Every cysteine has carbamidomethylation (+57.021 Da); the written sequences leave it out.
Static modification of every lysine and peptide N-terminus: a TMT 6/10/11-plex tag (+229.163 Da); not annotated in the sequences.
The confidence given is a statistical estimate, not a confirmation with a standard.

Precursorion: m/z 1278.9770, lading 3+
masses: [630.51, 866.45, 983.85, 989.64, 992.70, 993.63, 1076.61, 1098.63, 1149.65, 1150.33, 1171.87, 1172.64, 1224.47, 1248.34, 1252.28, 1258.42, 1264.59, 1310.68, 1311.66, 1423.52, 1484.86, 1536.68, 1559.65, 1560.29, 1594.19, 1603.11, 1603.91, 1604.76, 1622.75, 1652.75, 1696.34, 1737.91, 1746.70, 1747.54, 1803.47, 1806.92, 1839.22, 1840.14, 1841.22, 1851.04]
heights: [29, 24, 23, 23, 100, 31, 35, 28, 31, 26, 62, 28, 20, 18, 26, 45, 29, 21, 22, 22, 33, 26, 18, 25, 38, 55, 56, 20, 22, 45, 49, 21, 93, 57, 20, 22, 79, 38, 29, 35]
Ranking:
* ITSVSTGNLCTEEQTPPPRPEAYPIPTQTYTR as its M+1 isotope: long shot
* ITSVSTGN[Deamidated]LCTEEQTPPPRPEAYPIPTQTYTR: long shot
* ITSVSTGNLCTEEQ[Deamidated]TPPPRPEAYPIPTQTYTR: long shot
Annotated peaks (best match):
ion	m/z
y7	866.45
y9	1076.61
y11	1310.68
y13	1536.68
y17^2	992.70
y20^2	1171.87
y24^2	1423.52
y27^2	1559.65
y28^2	1603.11
y29^2	1652.75
y31^2	1746.70
b4	630.51
b8	989.64
b15	1851.04
b19^2	1149.65
b25^2	1484.86
y17-H2O^2	983.85
y11 iso1	1311.66

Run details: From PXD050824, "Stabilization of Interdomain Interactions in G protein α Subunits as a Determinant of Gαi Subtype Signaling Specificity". Origin (species): Homo sapiens. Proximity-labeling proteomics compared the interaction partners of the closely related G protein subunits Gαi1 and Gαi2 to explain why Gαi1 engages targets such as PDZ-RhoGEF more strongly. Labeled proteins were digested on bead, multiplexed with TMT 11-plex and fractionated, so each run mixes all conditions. Peptides were produced with trypsin as the protease. Spectra were acquired by CID fragmentation; the instrument was Orbitrap Fusion. Expect fragment mass errors of up to 0.5 m/z.